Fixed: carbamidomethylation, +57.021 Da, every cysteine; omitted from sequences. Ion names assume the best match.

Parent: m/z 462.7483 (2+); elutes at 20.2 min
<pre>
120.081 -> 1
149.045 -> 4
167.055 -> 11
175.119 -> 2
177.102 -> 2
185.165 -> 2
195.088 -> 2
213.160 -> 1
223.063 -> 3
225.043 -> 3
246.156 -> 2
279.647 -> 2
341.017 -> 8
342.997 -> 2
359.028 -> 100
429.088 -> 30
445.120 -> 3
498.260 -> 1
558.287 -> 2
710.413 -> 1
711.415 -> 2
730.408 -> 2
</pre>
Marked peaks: 175.12 y1, 195.09 b2, 730.41 y6
ID: GHELLAER, probable
Chemical formula: C39H65N13O13 | Monoisotopic mass: 923.4825 Da | Measured neutral mass: 923.482 Da | Stretches of unproven order: G1-H2, E3-E7

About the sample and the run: The sample was sourced from Phaffia rhodozyma. Recorded for this sample: strain: CBS 6938; material: cells; time: 12 h culture; extract: K-ε-GG ubiquitin remnant peptide enrichment. The protease used was trypsin. The fragmentation method was HCD, and the measurements were made on Q Exactive HF-X.